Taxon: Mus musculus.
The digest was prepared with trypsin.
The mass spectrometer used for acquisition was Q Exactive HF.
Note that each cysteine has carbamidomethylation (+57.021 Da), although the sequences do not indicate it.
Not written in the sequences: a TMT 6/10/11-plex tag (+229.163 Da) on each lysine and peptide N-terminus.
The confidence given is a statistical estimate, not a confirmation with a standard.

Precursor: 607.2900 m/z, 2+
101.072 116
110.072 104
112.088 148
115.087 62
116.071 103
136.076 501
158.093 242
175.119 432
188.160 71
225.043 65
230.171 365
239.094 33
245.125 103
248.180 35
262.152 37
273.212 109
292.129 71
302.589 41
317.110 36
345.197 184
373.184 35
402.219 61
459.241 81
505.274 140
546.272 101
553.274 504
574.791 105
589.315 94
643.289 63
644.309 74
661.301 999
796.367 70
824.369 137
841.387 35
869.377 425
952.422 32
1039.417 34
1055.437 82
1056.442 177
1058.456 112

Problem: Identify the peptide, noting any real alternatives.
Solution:
  DGGSDYQSR - 99%

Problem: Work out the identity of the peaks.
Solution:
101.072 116 imm. Q
110.072 104 unassigned
112.088 148 imm. R-NH3
115.087 62 unassigned
116.071 103 unassigned
136.076 501 imm. Y
158.093 242 y1-NH3
175.119 432 y1
188.160 71 unassigned
225.043 65 unassigned
230.171 365 intact tag
239.094 33 unassigned
245.125 103 y2-NH3
248.180 35 unassigned
262.152 37 y2
273.212 109 unassigned
292.129 71 internal-YQ
302.589 41 unassigned
317.110 36 internal-GGSD
345.197 184 b1
373.184 35 y3-NH3
402.219 61 b2
459.241 81 b3
505.274 140 unassigned
546.272 101 b4
553.274 504 y4
574.791 105 unassigned
589.315 94 unassigned
643.289 63 b5-H2O
644.309 74 unassigned
661.301 999 b5
796.367 70 a6
824.369 137 b6
841.387 35 unassigned
869.377 425 y8
952.422 32 b7
1039.417 34 unassigned
1055.437 82 unassigned
1056.442 177 unassigned
1058.456 112 unassigned